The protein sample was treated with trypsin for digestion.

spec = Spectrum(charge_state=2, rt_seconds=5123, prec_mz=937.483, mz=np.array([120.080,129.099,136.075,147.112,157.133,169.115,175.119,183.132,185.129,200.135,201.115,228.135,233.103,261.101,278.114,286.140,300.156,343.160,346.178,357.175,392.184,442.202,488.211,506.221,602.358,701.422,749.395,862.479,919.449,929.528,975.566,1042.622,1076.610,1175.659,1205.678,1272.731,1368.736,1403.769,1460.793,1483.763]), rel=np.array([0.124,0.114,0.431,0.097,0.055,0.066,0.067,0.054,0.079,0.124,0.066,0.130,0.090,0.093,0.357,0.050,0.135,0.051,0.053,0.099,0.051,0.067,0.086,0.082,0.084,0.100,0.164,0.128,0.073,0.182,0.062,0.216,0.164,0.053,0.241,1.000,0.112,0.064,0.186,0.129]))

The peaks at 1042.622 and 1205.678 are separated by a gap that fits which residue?
Gap: 163.056 | Match: tyrosine (Y) | Residue mass: 163.063

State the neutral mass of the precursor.
It comes to 1872.951 Da, via (m/z − 1.00728) × 2.

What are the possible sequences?
YNLDYYLDIVEQVVK
Confidence in the match: secure

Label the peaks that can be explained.
147.112 (y(1)), 602.358 (y(5)), 701.422 (y(6)), 929.528 (y(8)), 1042.622 (y(9)), 1205.678 (y(10)), 1368.736 (y(11)), 1483.763 (y(12)), 278.114 (b(2)), 506.221 (b(4)), 488.211 (b(4)-H2O), 343.160 (int. NLD), 357.175 (int. VEQ), 392.184 (int. LDY), 136.075 (imm Y)